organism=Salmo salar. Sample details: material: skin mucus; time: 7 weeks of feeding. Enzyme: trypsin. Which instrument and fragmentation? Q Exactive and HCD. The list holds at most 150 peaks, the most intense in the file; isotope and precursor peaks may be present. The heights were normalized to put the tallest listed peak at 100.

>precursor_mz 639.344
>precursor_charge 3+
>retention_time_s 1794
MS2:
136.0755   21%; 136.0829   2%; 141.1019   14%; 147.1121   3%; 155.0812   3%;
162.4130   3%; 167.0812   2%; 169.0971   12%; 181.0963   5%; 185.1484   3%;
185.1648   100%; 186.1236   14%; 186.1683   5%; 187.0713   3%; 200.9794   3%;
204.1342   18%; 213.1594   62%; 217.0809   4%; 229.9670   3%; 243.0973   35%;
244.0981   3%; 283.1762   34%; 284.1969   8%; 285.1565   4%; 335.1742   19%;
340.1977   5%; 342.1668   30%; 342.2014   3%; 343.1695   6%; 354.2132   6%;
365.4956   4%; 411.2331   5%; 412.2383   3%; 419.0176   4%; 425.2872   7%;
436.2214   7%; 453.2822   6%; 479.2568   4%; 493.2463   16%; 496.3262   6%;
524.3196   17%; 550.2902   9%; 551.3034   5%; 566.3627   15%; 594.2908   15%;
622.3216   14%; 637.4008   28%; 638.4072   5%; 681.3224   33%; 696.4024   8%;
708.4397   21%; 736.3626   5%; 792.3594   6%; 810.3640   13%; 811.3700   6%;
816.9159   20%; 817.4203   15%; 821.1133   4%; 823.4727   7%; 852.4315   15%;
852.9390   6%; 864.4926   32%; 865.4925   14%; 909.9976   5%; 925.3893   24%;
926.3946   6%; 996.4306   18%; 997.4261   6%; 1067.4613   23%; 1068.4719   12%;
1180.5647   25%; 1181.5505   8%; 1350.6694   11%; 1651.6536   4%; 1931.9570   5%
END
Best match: IVAPGKGILAADESTGTMGK - 0.99
Modifications: none | Elemental formula: C82H142N22O28S | Monoisotopic mass: 1915.0085 Da | Backbone bonds with an ion: 15 of 19 | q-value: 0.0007 | Protein's organism: Salmo salar | Precursor neutral mass: 1915.010 Da | Stretches of unproven order: I1-V2, P4-K6, G7-I8
Matched peaks:
mz,ion
141.1019,internal AP-CO
147.1121,y1
155.0812,internal PG
169.0971,internal AP
185.1648,a2
186.1236,y2-H2O
186.1683,a2 13C
187.0713,internal AD
204.1342,y2
213.1594,b2
217.0809,internal ES
283.1762,internal PGK
284.1969,b3
335.1742,y3
340.1977,internal PGKG
354.2132,internal APGK
425.2872,b9++
436.2214,y4
453.2822,internal PGKGI
493.2463,y5
566.3627,b6
594.2908,y6
681.3224,y7
792.3594,y8-H2O
810.3640,y8
811.3700,y8 13C
816.9159,y17++
817.4203,y17++ 13C
852.4315,y18++
852.9390,y18++ 13C
925.3893,y9
926.3946,y9 13C
996.4306,y10
997.4261,y10 13C
1067.4613,y11
1068.4719,y11 13C
1180.5647,y12
1350.6694,y14